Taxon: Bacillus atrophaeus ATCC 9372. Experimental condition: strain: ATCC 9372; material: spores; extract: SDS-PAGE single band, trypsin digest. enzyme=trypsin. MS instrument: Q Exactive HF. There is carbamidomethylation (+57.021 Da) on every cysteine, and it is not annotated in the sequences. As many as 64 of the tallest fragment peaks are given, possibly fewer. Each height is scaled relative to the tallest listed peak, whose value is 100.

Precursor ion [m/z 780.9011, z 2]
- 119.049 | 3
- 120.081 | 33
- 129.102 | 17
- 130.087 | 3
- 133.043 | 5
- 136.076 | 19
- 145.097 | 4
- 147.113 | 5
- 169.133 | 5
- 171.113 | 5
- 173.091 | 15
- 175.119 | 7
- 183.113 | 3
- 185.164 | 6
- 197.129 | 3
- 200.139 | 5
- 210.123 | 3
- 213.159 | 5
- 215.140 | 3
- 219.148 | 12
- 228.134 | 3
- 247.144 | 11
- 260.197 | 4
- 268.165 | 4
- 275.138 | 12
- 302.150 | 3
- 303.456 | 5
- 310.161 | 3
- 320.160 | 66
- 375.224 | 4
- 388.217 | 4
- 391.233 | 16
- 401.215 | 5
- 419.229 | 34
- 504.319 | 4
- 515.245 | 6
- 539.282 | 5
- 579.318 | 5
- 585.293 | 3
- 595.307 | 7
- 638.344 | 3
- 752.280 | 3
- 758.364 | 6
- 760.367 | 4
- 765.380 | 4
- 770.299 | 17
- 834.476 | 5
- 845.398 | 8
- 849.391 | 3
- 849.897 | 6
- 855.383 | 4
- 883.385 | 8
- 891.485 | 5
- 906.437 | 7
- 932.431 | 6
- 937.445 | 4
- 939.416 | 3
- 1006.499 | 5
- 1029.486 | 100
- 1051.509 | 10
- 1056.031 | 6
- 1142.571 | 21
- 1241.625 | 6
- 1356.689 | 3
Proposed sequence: TAFVIPSSYGYDLK (prob. 99%)
Chemical formula: C74H109N15O22 | Monoisotopic mass: 1559.7872 Da | Explained intensity: 69% | Backbone bonds with an ion: 11 of 13 | Protein match: Hydrolase (BATR1942_10110, A0ABM5LYV6) | Residues: 87-100 | Order not fixed by the main ion series: T1-A2, G10-Y11
Ions assigned: 1029.486 y9; 320.160 b3; 419.229 b4; 120.081 imm. F; 1142.571 y10; 136.076 imm. Y; 129.102 y1-H2O; 391.233 a4; 173.091 b2; 219.148 internal-FV-CO; 247.144 internal-FV; 845.398 y7; 595.307 y5; 758.364 y6; 185.164 internal-VI-CO; 932.431 y8; 515.245 y9^2+; 1241.625 y11; 401.215 b4-H2O; 213.159 internal-VI; 147.113 y1; 260.197 y2; 145.097 a2; 375.224 y3; 302.150 b3-H2O; 130.087 y1-NH3